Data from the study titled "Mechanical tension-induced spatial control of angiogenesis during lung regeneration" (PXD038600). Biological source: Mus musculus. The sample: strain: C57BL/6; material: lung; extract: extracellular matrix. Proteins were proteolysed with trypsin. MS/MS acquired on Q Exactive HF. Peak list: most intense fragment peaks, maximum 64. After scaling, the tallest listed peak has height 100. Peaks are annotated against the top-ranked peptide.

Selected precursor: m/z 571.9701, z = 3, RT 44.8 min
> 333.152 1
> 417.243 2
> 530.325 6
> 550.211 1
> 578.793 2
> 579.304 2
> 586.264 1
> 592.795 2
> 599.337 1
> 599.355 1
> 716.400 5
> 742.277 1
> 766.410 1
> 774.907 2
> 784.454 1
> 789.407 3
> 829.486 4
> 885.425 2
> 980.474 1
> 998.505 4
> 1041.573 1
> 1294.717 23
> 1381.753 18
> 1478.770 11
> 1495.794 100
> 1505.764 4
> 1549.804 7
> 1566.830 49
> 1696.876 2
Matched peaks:
y3+	417.24
y4+	530.33
y5+	716.40
y6+	829.49
y8+	1041.57
y9++	599.34
y10+	1294.72
y11+	1381.75
y12+	1495.79
y13+	1566.83
b3+	333.15
b8+	885.43
b9+	998.51
b10++	592.80
y12-NH3+	1478.77
y13-NH3+	1549.80
y13-H2O++	774.91
b9-H2O+	980.47
Proposed peptides:
1. FANSPRPDLWILER: near certain, 99%
Precursor error: -6.6 ppm